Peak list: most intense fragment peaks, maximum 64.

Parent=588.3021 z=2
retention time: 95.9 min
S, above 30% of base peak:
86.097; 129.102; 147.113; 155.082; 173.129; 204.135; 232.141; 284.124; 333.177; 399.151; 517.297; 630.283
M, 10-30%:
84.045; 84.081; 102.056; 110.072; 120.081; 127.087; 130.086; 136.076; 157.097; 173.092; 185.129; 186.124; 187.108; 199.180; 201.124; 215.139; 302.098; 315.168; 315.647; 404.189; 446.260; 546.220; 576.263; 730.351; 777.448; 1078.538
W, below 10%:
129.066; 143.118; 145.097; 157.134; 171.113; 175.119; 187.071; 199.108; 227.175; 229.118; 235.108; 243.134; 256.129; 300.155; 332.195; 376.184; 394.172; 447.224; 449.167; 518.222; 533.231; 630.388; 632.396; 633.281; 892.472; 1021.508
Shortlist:
1) PGEDFIALEGK	0.85
2) PGEDFLALEGK	0.15
Modified residues: none
Precursor mass error: +2.2 ppm
Share of listed intensity explained: 69%
Bond coverage: 10 of 10
Precursor neutral mass: 1174.590 Da
Stretches of unproven order: none
Annotated peaks under the best match:
84.045: immonium E-H2O
84.081: immonium K-NH3
86.097: immonium L/I
102.056: immonium E
120.081: immonium F
127.087: a2+
129.102: y1-H2O+
130.086: y1-NH3+
147.113: y1+
155.082: b2+
157.134: int. IA-CO
185.129: int. IA
186.124: y2-H2O+
187.071: int. GE
187.108: y2-NH3+
204.135: y2+
215.139: int. LE-CO
243.134: int. LE
256.129: a3+
284.124: b3+
300.155: int. LEG
302.098: int. GED
315.168: y3-H2O+
332.195: int. FIA
333.177: y3+
376.184: int. DFI
399.151: b4+
446.260: y4+
447.224: int. DFIA
449.167: int. GEDF
517.297: y5+
518.222: a5+
546.220: b5+
630.388: y6+
777.448: y7+
892.472: y8+
1078.538: y10+

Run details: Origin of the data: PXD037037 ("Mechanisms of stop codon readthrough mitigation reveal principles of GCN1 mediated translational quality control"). Species listed for the study: Caenorhabditis elegans and Homo sapiens. Cleavage enzyme: trypsin. MS instrument: Q Exactive HF | fragmentation: HCD.